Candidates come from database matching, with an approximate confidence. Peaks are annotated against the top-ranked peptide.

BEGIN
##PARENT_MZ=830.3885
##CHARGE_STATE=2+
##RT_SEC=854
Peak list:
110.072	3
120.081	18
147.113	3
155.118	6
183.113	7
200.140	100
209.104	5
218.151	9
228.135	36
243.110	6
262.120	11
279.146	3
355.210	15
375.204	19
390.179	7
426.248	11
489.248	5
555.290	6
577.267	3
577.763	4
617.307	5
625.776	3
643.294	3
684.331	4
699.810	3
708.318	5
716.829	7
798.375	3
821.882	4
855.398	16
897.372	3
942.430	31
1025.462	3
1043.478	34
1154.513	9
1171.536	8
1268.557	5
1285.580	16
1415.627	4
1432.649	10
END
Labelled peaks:
mz,ion
147.113,y1
218.151,y2
355.210,y3
426.248,y4
555.290,y5
684.331,y6
798.375,y7
855.398,y8
942.430,y9
1043.478,y10
1171.536,y11
1285.580,y12
643.294,y12 2+
1432.649,y13
716.829,y13 2+
228.135,b2
375.204,b3
489.248,b4
617.307,b5
1025.462,y10-H2O
1154.513,y11-NH3
577.267,y11-H2O 2+
577.763,y11-NH3 2+
1268.557,y12-NH3
1415.627,y13-NH3
708.318,y13-NH3 2+
200.140,a2
821.882,prec-NH3 2+
209.104,int. AH
243.110,int. NQ
262.120,int. FN
390.179,int. FNQ
110.072,imm H
120.081,imm F
Top candidate: NIFNQTSGNEEAHAK
Assignment confidence: 0.99
Other contenders: none
Chemical formula: C69H106N22O26
Monoisotopic mass: 1658.7649 Da
Matched intensity: 95%
Bonds covered: 13 of 14
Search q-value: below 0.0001
Measured neutral mass: 1658.762 Da

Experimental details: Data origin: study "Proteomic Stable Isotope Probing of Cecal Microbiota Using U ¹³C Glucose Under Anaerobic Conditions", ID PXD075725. Conditions of this sample: organism: mouse cecal microbiota; treatment: 100% U-13C glucose labelling; medium: deoxygenated M9 medium with 0.3 g/L sodium thioglycolate; setting: anaerobic incubation. The digestion used trypsin. Spectra were recorded on Orbitrap Fusion Lumos using HCD fragmentation.